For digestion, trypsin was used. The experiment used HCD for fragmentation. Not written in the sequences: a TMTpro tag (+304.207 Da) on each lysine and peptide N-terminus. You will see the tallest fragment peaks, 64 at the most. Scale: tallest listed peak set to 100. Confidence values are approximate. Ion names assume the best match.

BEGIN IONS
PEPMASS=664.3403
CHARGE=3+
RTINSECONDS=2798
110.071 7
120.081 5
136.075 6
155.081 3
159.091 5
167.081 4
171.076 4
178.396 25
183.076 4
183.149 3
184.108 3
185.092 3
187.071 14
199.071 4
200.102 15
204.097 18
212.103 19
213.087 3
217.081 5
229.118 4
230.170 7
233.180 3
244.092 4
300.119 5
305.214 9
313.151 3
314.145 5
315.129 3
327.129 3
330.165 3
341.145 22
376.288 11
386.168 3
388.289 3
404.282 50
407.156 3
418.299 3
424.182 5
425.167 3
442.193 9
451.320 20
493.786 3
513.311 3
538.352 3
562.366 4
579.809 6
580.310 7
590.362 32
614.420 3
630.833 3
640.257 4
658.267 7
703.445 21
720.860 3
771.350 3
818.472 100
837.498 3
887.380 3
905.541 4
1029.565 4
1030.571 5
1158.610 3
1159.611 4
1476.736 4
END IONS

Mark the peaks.
immonium W at 159.091, int. PN-CO at 184.108, int. DP-CO at 185.092, y2-NH3 at 187.071, int. SE-H2O at 199.071, int. AQ at 200.102, y2 at 204.097, int. PN at 212.103, int. DP at 213.087, int. SE at 217.081, int. LD at 229.118, int. NE at 244.092, intact tag at 305.214, y3-H2O at 314.145, y3-NH3 at 315.129, int. DPN at 327.129, int. SEI at 330.165, int. PNE at 341.145, a1 at 376.288, y4-NH3 at 386.168, b1 at 404.282, int. PNET at 442.193, a2 at 562.366, b2 at 590.362, int. PNETSE at 658.267, b3 at 703.445, b4 at 818.472, b6 at 1029.565, b6 isotope at 1030.571, b7 at 1158.610, b7 isotope at 1159.611

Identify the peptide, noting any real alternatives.
VWLDPNETSEIAQAN
Conf.: very strong

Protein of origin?
Large ribosomal subunit protein eL19A (RPL19A, P0CX82), residues 22 to 36.

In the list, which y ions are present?
y2.